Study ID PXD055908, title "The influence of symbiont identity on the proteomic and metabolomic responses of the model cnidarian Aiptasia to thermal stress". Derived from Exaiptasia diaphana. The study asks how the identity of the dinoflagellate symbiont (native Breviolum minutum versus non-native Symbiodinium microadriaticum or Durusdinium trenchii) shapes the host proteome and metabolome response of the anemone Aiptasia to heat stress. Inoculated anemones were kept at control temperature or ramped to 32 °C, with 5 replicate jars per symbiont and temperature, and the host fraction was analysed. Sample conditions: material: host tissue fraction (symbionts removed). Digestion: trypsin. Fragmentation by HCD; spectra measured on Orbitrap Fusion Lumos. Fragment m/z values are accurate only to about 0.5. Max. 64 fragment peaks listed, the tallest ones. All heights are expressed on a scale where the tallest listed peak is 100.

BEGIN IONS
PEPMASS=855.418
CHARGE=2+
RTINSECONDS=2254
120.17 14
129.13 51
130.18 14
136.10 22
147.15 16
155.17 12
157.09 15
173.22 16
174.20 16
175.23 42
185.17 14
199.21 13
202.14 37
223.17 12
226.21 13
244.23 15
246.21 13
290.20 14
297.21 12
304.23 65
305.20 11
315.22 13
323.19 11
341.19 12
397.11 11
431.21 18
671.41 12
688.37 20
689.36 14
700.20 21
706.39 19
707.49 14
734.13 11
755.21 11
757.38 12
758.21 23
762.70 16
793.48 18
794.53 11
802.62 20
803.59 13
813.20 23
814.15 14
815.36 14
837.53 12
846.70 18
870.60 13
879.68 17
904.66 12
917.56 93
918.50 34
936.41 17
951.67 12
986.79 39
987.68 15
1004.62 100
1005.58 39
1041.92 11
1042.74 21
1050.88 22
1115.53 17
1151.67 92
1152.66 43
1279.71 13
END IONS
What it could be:
* SNNDKFSPC[+57.0215]SLTAIR - very strong
Modified residues: carbamidomethylation on C9
Elemental formula: C71H116N22O25S
Monoisotopic mass: 1708.8203 Da
Matched intensity: 46%
Bonds covered: 6 of 14
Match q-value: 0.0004
Source protein: ADAM10 endopeptidase (A0A913XV00)
Observed mass: 1708.821 Da
Order not fixed by the main ion series: S1-N2, N3-D4, P8-I14
Fragment ions:
120.17  immonium F
157.09  y1-H2O
175.23  y1
185.17  b2-NH3
202.14  b2
431.21  b4
688.37  b6-H2O
706.39  b6
755.21  y13²⁺
793.48  b7
794.53  b7+i
846.70  p-H2O²⁺
917.56  y8
918.50  y8+i
1004.62  y9
1005.58  y9+i
1151.67  y10
1152.66  y10+i
1279.71  y11